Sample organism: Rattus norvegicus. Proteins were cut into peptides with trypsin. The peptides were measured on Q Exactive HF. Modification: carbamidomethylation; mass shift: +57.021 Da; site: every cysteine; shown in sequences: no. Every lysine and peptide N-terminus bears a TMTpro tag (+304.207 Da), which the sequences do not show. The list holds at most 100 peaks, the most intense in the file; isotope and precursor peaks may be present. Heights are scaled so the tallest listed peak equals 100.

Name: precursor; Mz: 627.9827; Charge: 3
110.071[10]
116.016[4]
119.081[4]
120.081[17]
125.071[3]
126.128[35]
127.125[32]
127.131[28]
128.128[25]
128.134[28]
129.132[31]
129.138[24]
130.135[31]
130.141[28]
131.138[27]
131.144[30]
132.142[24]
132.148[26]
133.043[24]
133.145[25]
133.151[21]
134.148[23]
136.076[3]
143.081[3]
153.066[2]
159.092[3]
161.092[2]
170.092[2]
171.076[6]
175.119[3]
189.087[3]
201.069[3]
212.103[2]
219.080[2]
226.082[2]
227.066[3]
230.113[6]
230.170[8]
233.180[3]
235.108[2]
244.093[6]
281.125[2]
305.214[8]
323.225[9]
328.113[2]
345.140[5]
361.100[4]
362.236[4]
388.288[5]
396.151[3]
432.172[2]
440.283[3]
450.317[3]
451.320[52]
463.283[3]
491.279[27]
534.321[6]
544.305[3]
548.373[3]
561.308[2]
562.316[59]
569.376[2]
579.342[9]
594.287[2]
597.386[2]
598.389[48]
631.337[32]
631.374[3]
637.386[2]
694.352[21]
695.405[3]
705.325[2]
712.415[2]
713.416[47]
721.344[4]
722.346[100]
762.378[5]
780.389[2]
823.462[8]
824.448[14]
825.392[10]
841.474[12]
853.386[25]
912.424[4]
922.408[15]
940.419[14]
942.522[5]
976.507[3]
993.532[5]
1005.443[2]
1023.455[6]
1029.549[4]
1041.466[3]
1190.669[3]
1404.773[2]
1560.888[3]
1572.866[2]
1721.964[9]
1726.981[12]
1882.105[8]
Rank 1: GEACMSTQDFK
Confidence: 0.99
Mods: only the fixed ones; Mass error: +0.3 ppm; Intensity explained: 83%; Bonds covered: 10 of 10; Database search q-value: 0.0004; Observed mass: 1880.926 Da
Peak identities: 451.320 (y1) | 598.389 (y2) | 713.416 (y3) | 841.474 (y4) | 942.522 (y5) | 1029.549 (y6) | 362.236 (b1) | 491.279 (b2) | 562.316 (b3) | 722.346 (b4) | 853.386 (b5) | 940.419 (b6) | 1041.466 (b7) | 695.405 (y3-18) | 823.462 (y4-18) | 824.448 (y4-17) | 544.305 (b3-18) | 922.408 (b6-18) | 1023.455 (b7-18) | 463.283 (a2) | 534.321 (a3) | 694.352 (a4) | 825.392 (a5) | 912.424 (a6) | 161.092 (int(ST-28)) | 171.076 (int(ST-18)) | 189.087 (int(ST)) | 201.069 (int(MS-18)) | 212.103 (int(TQ-18)) | 219.080 (int(MS)) | 230.113 (int(TQ)) | 244.093 (int(QD)) | 345.140 (int(TQD)) | 432.172 (int(STQD)) | 120.081 (immonium F) | 133.043 (immonium C(cam)) | 305.214 (tag ion) | 126.128 (reporter ion) | 127.125 (reporter ion) | 127.131 (reporter ion) | 128.128 (reporter ion) | 128.134 (reporter ion) | 129.132 (reporter ion) | 129.138 (reporter ion) | 130.135 (reporter ion) | 130.141 (reporter ion) | 131.138 (reporter ion) | 131.144 (reporter ion) | 132.142 (reporter ion) | 132.148 (reporter ion) | 133.145 (reporter ion) | 133.151 (reporter ion) | 134.148 (reporter ion)